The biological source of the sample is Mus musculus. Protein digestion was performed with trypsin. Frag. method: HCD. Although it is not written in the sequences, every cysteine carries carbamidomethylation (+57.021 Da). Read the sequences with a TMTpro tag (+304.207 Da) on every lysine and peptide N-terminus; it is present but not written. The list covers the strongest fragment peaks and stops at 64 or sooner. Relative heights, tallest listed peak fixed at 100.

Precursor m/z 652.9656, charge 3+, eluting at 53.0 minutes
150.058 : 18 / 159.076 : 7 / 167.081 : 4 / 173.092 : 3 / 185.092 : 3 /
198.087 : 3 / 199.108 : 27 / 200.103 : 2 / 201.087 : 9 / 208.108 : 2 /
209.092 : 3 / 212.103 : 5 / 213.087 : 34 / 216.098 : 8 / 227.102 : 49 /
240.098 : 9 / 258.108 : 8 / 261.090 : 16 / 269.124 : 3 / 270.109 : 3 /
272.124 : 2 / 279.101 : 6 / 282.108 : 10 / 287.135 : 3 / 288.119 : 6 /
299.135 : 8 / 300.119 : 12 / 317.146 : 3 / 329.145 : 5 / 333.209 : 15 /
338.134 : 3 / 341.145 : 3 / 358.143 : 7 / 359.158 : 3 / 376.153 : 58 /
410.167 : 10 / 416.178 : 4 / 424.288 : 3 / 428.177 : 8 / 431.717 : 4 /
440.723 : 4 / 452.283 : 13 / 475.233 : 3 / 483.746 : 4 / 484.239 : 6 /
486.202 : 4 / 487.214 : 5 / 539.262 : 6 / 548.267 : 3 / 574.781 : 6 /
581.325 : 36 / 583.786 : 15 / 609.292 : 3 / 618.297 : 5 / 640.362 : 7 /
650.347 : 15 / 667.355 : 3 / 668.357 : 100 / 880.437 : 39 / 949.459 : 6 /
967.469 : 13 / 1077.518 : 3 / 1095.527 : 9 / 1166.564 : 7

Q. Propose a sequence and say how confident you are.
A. FESPDSQASAEQPEM, confident

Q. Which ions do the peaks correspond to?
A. b3 (668.357); y3 (376.153); int. PE (227.102); b5 (880.437); b2 (581.325); int. PD (213.087); int. PE-CO (199.108); y1 (150.058); y2-H2O (261.090); b3-H2O (650.347); b1 (452.283); b6 (967.469); int. SPD (300.119); int. SPD-H2O (282.108); b7 (1095.527); int. EQ-H2O (240.098); int. AE (201.087); int. PDSQ (428.177); int. SQ (216.098); int. EQ (258.108); b8 (1166.564); y3-H2O (358.143); int. AS (159.076); a3 (640.362); int. SAE (288.119); b6-H2O (949.459); y2 (279.101); int. AEQ (329.145); int. SP-H2O (167.081); y4-H2O (486.202); int. SAEQ (416.178); int. ASAE (359.158); int. SP (185.092); int. PE-H2O (209.092); b7-H2O (1077.518); int. SQA (287.135); int. AE-CO (173.092); int. SQ-H2O (198.087); int. SAE-H2O (270.109); a1 (424.288); int. SQA-H2O (269.124); int. QA (200.103)

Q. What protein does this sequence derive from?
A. Vacuolar protein sorting-associated protein 26A (Vps26a, P40336), residues 313 to 327.

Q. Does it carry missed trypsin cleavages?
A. Zero missed sites.

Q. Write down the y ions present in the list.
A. y1, y2 and y3.